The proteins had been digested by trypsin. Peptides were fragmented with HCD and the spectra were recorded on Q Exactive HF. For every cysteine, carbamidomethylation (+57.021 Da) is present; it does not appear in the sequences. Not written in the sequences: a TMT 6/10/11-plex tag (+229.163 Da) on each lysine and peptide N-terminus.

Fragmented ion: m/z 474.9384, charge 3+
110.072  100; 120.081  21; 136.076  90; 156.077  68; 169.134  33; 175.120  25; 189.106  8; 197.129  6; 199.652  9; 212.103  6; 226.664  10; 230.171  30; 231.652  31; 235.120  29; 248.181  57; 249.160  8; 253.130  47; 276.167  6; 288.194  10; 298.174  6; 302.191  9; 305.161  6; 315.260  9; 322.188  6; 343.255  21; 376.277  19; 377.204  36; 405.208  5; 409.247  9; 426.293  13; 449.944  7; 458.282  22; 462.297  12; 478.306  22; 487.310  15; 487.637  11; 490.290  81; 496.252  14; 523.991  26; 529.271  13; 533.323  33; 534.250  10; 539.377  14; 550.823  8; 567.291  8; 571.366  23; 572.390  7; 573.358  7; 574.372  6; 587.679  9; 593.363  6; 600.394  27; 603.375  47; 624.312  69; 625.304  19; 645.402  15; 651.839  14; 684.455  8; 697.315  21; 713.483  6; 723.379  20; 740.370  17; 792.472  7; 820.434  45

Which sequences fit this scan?
M[+15.9949]LLHQRSHR
Chance of being right: 95%

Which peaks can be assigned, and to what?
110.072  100 imm(H); 120.081  21 ?; 136.076  90 ?; 156.077  68 ?; 169.134  33 ?; 175.120  25 y1; 189.106  8 ?; 197.129  6 ?; 199.652  9 ?; 212.103  6 ?; 226.664  10 ?; 230.171  30 tag ion; 231.652  31 ?; 235.120  29 ?; 248.181  57 ?; 249.160  8 ?; 253.130  47 ?; 276.167  6 ?; 288.194  10 ?; 298.174  6 ?; 302.191  9 ?; 305.161  6 ?; 315.260  9 ?; 322.188  6 ?; 343.255  21 ?; 376.277  19 ?; 377.204  36 b1; 405.208  5 ?; 409.247  9 ?; 426.293  13 b2-64; 449.944  7 ?; 458.282  22 ?; 462.297  12 a2; 478.306  22 ?; 487.310  15 ?; 487.637  11 ?; 490.290  81 b2; 496.252  14 ?; 523.991  26 ?; 529.271  13 ?; 533.323  33 ?; 534.250  10 ?; 539.377  14 b3-64; 550.823  8 ?; 567.291  8 ?; 571.366  23 ?; 572.390  7 ?; 573.358  7 ?; 574.372  6 ?; 587.679  9 ?; 593.363  6 ?; 600.394  27 ?; 603.375  47 b3; 624.312  69 ?; 625.304  19 ?; 645.402  15 ?; 651.839  14 ?; 684.455  8 ?; 697.315  21 ?; 713.483  6 ?; 723.379  20 ?; 740.370  17 ?; 792.472  7 ?; 820.434  45 y6
Likely also present: IDIIPNPQER [z=3] - b2 458.28, y4 529.27, b3 571.37, b4 684.46, y6 740.37